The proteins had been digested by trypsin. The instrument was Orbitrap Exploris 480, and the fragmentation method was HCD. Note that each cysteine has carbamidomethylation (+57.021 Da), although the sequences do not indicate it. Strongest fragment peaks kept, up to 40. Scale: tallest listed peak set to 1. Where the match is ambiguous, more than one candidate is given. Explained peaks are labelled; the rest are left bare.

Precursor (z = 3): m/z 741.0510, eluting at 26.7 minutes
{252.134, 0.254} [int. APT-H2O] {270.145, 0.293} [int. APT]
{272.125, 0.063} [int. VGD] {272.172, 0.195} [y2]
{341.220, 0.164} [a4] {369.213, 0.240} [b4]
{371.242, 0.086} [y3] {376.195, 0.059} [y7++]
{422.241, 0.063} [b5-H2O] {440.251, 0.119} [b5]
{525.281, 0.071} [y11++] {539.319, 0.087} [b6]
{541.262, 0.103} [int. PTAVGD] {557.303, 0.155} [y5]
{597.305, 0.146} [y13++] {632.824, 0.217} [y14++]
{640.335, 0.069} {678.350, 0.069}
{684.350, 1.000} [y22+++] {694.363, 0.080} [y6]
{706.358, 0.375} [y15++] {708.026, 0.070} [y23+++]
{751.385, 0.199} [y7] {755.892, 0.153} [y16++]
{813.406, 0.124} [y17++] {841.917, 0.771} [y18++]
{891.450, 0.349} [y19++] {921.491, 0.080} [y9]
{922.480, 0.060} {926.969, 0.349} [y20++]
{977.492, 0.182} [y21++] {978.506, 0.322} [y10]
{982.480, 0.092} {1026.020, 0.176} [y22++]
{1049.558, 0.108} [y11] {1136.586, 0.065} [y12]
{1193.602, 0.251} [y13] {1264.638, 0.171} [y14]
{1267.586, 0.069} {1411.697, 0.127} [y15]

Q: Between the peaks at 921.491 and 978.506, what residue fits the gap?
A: A difference of 57.015 is observed; it matches glycine (G), residue mass 57.021.

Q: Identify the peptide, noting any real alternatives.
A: VAPTAVGDVFAGSAGGLGHGEVPR
Conf.: near certain, 99%